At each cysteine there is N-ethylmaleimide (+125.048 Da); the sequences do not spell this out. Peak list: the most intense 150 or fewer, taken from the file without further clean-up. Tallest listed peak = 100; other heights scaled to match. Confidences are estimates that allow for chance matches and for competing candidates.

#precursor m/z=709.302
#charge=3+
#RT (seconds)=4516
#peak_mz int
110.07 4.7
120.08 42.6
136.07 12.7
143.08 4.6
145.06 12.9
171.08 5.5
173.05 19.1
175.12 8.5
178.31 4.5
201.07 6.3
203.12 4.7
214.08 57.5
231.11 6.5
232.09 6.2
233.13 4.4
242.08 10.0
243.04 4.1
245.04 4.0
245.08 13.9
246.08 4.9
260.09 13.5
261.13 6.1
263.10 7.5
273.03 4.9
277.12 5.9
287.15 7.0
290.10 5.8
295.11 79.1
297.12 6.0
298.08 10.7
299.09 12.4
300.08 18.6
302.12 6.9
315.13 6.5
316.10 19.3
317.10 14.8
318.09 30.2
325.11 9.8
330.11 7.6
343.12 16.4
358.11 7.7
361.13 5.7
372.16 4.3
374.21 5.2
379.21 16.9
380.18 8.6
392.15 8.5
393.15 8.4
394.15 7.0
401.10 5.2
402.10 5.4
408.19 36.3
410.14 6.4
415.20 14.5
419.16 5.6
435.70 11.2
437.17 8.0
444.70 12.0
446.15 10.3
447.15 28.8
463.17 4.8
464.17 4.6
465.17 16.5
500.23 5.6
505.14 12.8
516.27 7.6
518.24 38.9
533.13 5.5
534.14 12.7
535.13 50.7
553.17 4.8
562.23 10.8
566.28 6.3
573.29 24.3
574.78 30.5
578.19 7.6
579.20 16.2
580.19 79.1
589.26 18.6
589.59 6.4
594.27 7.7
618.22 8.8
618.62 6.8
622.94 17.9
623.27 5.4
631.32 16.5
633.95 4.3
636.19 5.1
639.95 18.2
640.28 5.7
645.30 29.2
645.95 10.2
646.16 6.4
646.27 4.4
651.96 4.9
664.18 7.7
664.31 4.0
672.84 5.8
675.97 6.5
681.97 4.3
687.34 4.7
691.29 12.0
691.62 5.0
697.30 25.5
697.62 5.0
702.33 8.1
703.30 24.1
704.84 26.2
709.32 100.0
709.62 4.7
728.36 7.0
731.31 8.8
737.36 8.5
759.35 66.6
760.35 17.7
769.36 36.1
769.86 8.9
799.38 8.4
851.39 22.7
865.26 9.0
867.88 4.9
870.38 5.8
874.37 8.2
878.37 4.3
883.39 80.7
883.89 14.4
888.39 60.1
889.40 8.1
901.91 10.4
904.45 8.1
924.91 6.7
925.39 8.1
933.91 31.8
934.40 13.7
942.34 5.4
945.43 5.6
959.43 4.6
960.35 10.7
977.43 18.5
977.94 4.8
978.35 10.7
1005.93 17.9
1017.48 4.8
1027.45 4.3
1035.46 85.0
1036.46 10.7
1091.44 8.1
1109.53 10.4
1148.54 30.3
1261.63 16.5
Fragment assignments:
mz,ion
175.12,y1 +R
379.21,y3 +GF
516.27,y4 +H
573.29,y5 +G
287.15,y5^2
702.33,y6 +E
759.35,y7 +G
380.18,y7^2
888.39,y8 +E
444.70,y8^2
1035.46,y9 +F
518.24,y9^2
1148.54,y10 +L
574.78,y10^2
1261.63,y11 +L
631.32,y11^2
704.84,y12^2 +M[+15.9949]
769.36,y13^2 +E
883.39,y14^2 +C
933.91,y15^2 +T
622.94,y15^3
977.43,y16^2 +S
1005.93,y17^2 +G
173.05,b2 +N[+0.9840]G
260.09,b3 +S
361.13,b4 +T
865.26,b7 +CEM[+15.9949]
978.35,b8 +L
1091.44,b9 +L
870.38,y8-H2O
435.70,y8-H2O^2
672.84,y12-CH4SO^2
737.36,y13-CH4SO^2
851.39,y14-CH4SO^2
874.37,y14-H2O^2
901.91,y15-CH4SO^2
924.91,y15-H2O^2
925.39,y15-NH3^2
945.43,y16-CH4SO^2
242.08,b3-H2O
343.12,b4-H2O
960.35,b8-H2O
145.06,a2
232.09,a3
703.30,precursor-H2O^3
233.13,int. M[+15.9949]L-CO
261.13,int. M[+15.9949]L
277.12,int. FE
302.12,int. TC-CO
330.11,int. TC
358.11,int. CE
374.21,int. M[+15.9949]LL
505.14,int. CEM[+15.9949]
618.22,int. CEM[+15.9949]L
110.07,H immonium
120.08,F immonium
623.27,y15^3 isotope
760.35,y7 isotope
769.86,y13^2 isotope
883.89,y14^2 isotope
889.40,y8 isotope
934.40,y15^2 isotope
977.94,y16^2 isotope
1036.46,y9 isotope
Candidates:
1. N[+0.9840]GSTCEM[+15.9949]LLFEGEGHGFR 0.80
2. N[+0.9840]GSTCEM[+15.9949]ILFEGEGHGFR 0.20
Mass alone cannot separate the I and L versions.

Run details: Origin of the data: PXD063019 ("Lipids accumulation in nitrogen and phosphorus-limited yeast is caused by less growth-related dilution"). The study's record names Yarrowia lipolytica and Rhodotorula toruloides. Recorded for this sample: strain: IFO0880; material: cells; method: label-free data-dependent acquisition, Orbitrap Fusion Lumos. Digestion enzyme: trypsin. Fragmentation type: HCD.